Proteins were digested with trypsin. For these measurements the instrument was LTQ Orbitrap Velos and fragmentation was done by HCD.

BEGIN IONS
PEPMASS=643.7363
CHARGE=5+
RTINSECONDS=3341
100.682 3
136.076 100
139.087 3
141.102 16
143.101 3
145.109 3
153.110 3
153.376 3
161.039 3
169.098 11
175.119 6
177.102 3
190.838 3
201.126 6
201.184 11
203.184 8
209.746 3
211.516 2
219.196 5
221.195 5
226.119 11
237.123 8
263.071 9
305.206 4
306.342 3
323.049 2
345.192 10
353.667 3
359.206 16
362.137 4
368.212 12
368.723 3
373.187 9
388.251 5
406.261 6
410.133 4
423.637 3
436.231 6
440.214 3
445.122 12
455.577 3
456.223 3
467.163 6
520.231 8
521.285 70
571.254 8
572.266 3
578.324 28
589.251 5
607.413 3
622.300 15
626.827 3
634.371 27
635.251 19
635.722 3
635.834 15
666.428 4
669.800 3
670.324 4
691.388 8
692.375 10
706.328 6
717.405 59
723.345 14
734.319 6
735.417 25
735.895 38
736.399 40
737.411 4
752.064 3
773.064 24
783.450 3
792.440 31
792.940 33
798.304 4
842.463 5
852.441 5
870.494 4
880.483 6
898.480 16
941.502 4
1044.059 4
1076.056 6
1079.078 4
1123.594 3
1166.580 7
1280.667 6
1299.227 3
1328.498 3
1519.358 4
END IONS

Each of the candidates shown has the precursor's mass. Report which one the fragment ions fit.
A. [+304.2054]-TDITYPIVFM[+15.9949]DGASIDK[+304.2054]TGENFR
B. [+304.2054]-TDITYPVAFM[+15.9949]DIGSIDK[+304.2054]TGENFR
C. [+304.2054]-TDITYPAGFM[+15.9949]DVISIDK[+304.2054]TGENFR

C.

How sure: 99%
What each peak is:
- 136.08: imm Y
- 141.10: internal PA-28
- 169.10: internal PA
- 175.12: y1
- 201.13: internal IS
- 226.12: internal PAG
- 263.07: internal M[+15.9949]D
- 362.14: internal M[+15.9949]DV
- 373.19: internal PAGF
- 406.26: b1
- 410.13: internal FM[+15.9949]D
- 436.23: y3
- 467.16: internal GFM[+15.9949]D
- 521.29: b2
- 578.32: y7(2+)
- 622.30: y5
- 626.83: y8-18(2+)
- 634.37: b3
- 635.25: internal PAGFM[+15.9949]D
- 635.83: y8(2+)
- 692.38: y9(2+)
- 717.41: b4-18
- 723.35: y6
- 735.42: b4
- 735.90: y10(2+)
- 736.40: y10(2+) isotope
- 773.06: y18(3+)
- 792.44: y11(2+)
- 792.94: y11(2+) isotope
- 870.49: a5
- 880.48: b5-18
- 898.48: b5
- 1123.59: b8